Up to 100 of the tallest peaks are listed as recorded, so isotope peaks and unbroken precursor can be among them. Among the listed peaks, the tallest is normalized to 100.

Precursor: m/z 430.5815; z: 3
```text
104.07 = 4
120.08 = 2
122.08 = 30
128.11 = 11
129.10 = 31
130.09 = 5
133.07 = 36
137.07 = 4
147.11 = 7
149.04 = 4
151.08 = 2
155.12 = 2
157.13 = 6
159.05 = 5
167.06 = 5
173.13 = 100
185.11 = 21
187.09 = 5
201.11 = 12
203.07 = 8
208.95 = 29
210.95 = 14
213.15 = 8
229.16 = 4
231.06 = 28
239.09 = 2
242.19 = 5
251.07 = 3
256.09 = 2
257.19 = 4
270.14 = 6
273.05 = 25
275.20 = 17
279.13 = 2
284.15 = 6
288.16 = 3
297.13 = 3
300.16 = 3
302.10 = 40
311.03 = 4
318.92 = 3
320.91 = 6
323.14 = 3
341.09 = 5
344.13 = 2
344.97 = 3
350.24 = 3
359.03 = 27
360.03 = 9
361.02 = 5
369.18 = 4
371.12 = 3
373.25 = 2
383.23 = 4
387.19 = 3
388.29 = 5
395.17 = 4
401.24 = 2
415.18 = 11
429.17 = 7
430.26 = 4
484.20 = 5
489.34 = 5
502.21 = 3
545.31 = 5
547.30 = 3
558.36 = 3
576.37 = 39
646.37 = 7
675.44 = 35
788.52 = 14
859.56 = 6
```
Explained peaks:
147.11 y1
173.13 a2
275.20 y2
300.16 internal-DAL
302.10 internal-DDA
388.29 y3
415.18 internal-IDDA
430.26 internal-STIK
484.20 b5-H2O
489.34 y4
502.21 b5
545.31 y10(2+)
558.36 y5-H2O
576.37 y5
675.44 y6
788.52 y7
859.56 y8
ID: SIDDALVSTIKK (99%)
Modifications: none; Molecular formula: C56H100N14O20; Monoisotopic mass: 1288.7238 Da; Matched intensity: 40%; Bond coverage: 9 of 11; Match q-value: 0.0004; Protein match: 60S ribosomal protein L6 (GSPATT00019021001, A0DP72); Position in protein: 152-163; Protein's organism: Paramecium tetraurelia

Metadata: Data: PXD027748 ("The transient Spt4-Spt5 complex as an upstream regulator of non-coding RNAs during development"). The biological source of the sample is Paramecium tetraurelia. The sample: material: whole-cell extract; time: beginning of sexual cycle (meiosis); medium: WGP medium, then starved; extract: anti-FLAG immunoprecipitate. Digestion enzyme: trypsin. Instrument of acquisition: Q Exactive.